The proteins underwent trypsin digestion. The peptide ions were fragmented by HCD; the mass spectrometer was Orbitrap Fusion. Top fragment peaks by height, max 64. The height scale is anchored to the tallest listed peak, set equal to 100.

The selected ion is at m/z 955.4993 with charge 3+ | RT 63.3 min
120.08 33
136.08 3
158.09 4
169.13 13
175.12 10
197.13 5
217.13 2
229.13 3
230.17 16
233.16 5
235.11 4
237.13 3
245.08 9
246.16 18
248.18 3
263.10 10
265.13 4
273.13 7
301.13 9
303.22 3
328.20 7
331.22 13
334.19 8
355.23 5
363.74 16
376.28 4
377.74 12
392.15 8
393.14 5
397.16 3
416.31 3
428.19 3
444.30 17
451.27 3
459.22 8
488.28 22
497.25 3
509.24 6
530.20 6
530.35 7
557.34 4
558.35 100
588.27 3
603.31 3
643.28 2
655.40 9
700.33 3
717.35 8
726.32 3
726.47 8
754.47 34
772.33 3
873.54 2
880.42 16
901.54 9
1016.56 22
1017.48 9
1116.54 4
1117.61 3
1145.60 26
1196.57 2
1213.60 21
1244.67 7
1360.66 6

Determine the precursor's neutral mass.
From (m/z − 1.00728) × 3 we get 2863.476 Da.

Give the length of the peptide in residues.
Number of residues: 22.

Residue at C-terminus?
The residue is arginine (R).

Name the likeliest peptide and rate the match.
(tmt)-TLNPVFDEVFLFPVHYNDLEAR [almost certain]

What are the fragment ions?
175.12 -> y(1) | 246.16 -> y(2) | 488.28 -> y(4) | 603.31 -> y(5) | 717.35 -> y(6) | 880.42 -> y(7) | 1017.48 -> y(8) | 509.24 -> y(8)^2 | 1116.54 -> y(9) | 1213.60 -> y(10) | 1360.66 -> y(11) | 331.22 -> b(1) | 444.30 -> b(2) | 558.35 -> b(3) | 655.40 -> b(4) | 754.47 -> b(5) | 901.54 -> b(6) | 1016.56 -> b(7) | 1145.60 -> b(8) | 1244.67 -> b(9) | 158.09 -> y(1)-NH3 | 229.13 -> y(2)-NH3 | 700.33 -> y(6)-NH3 | 1196.57 -> y(10)-NH3 | 303.22 -> a(1) | 416.31 -> a(2) | 530.35 -> a(3) | 726.47 -> a(5) | 873.54 -> a(6) | 1117.61 -> a(8) | 169.13 -> int. PV-CO | 197.13 -> int. PV | 235.11 -> int. FD-CO | 237.13 -> int. VH | 245.08 -> int. DE | 263.10 -> int. FD | 273.13 -> int. HY-CO | 301.13 -> int. HY | 334.19 -> int. PVH | 392.15 -> int. FDE | 393.14 -> int. YND | 459.22 -> int. PVFD | 497.25 -> int. PVHY | 530.20 -> int. HYND | 588.27 -> int. PVFDE | 726.32 -> int. PVHYND | 120.08 -> F immonium | 136.08 -> Y immonium | 230.17 -> cleaved tag

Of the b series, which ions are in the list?
b1, b2, b3, b4, b5, b6, b7, b8 and b9.

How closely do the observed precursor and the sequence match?
The calculated m/z comes out at 955.4989, for an error of +0.5 ppm.